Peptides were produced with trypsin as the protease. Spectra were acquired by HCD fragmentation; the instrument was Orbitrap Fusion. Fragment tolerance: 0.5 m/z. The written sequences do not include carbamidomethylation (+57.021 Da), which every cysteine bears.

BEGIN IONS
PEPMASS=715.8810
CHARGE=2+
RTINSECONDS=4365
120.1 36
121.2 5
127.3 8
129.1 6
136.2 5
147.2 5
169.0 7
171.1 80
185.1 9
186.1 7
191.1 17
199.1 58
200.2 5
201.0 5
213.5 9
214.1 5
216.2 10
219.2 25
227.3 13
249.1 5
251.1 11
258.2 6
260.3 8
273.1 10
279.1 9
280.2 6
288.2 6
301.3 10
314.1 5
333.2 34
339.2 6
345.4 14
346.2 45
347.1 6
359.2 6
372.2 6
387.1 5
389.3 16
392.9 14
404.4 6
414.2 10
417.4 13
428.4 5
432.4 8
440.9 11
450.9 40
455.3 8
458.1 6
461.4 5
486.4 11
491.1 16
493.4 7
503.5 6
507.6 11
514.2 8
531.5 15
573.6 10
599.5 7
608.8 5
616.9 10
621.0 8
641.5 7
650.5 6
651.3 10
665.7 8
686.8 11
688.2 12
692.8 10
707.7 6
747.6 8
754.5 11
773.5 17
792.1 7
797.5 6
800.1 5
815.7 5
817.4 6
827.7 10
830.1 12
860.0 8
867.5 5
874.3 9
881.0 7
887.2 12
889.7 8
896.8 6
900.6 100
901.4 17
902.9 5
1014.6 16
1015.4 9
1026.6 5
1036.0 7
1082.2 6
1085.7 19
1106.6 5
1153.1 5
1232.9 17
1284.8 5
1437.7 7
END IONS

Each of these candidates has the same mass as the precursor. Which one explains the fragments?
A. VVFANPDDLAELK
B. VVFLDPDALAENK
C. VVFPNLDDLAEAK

Option A. How many b and y ions does each candidate match? 17 for A, 9 for B and 11 for C.

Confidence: very strong
Identified fragments:
120.1  F immonium
147.2  y(1)
171.1  a(2)
199.1  b(2)
260.3  y(2)
346.2  b(3)
389.3  y(3)
417.4  b(4)
450.9  y(8)^2
503.5  a(5)
531.5  b(5)
573.6  y(5)
616.9  y(11)^2
900.6  y(8)
1014.6  y(9)
1085.7  y(10)
1232.9  y(11)
1284.8  b(12)